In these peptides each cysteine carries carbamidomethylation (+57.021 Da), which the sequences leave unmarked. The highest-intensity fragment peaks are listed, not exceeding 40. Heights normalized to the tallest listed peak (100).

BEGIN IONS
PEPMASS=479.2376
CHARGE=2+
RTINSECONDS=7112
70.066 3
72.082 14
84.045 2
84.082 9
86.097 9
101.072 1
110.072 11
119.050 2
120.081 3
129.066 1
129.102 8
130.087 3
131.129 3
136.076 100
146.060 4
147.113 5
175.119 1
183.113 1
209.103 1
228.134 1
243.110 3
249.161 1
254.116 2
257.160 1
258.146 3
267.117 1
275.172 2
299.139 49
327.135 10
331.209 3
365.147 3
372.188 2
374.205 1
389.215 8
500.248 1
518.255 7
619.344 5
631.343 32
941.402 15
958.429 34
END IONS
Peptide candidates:
  YYLENQK (confidence 99%)
Modifications: none
Formula: C44H64N10O14
Error: +0.3 ppm
From protein: Valine--tRNA ligase (valS, P56000)
Protein positions: 209-215
Taxon: Helicobacter pylori
Fragment matches:
136.076,immonium Y
299.139,a2
631.343,y5
327.135,b2
84.082,immonium K-NH3
86.097,immonium L/I
129.102,y1-H2O
389.215,y3
518.255,y4
147.113,y1
258.146,y2-NH3
243.110,internal NQ
130.087,y1-NH3
84.045,immonium E-H2O
372.188,y3-NH3
275.172,y2
500.248,y4-H2O
101.072,immonium Q
257.160,y2-H2O

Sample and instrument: Sample conditions: organism: Helicobacter pylori. The proteins underwent trypsin digestion.